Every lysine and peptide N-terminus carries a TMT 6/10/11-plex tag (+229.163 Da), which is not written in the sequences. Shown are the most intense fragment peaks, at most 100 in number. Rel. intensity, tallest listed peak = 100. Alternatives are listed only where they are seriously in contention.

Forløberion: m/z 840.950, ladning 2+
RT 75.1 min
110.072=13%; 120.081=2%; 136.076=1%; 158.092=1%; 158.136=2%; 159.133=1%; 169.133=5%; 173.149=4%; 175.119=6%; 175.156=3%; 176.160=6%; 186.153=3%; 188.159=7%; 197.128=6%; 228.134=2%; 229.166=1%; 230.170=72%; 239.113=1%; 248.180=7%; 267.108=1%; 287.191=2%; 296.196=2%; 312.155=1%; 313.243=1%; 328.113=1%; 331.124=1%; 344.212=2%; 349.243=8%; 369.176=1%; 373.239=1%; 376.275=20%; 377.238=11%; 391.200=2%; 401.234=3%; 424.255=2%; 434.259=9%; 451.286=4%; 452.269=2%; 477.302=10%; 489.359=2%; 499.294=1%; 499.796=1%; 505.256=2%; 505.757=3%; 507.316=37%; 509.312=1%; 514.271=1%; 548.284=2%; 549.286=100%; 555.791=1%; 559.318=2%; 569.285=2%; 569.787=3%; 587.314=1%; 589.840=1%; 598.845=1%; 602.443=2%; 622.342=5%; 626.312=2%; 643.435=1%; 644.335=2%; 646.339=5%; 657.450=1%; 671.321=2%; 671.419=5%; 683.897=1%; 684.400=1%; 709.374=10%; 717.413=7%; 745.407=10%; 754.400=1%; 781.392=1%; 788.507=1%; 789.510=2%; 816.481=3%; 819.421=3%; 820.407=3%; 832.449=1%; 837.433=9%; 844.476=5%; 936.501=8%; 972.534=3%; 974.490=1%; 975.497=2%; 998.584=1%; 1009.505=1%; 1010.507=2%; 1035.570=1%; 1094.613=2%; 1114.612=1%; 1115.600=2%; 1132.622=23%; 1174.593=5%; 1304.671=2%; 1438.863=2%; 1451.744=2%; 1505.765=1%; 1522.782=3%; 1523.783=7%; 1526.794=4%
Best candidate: FGDPVVQSDMK
Match probability: 99%
Modifications: only the fixed ones
Formula: C69[13C]8H123N15[15N]2O22S
Intensity explained: 71%
Backbone bonds with an ion: 10 of 10
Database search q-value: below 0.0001
Observed mass: 1679.885 Da
Annotation: y1 = 376.275; y2 = 507.316; y3 = 622.342; y4 = 709.374; y5 = 837.433; y6 = 936.501; y7 = 1035.570; y8 = 1132.622; y10 = 1304.671; b1 = 377.238; b2 = 434.259; b3 = 549.286; b4 = 646.339; b5 = 745.407; b6 = 844.476; b7 = 972.534; b9 = 1174.593; y5-H2O = 819.421; y5-NH3 = 820.407; y8-H2O = 1114.612; y8-NH3 = 1115.600; a1 = 349.243; a5 = 717.413; a6 = 816.481; precursor-NH3++ = 832.449; internal PV-CO = 169.133; internal PV = 197.128; internal VQ = 228.134; internal PVV = 296.196; internal DPV = 312.155; internal QSD = 331.124; internal GDPV = 369.176; internal PVVQ = 424.255; internal PVVQSD = 626.312; immonium F = 120.081; intact tag = 230.170

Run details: Sample: Equus caballus. Experimental condition: strain: Thoroughbred; material: gluteus medius muscle; mixed groups: 5 RER-susceptible and 5 control horses in one TMT11 multiplex. Protein digestion was performed with trypsin. Data acquired on Q Exactive HF.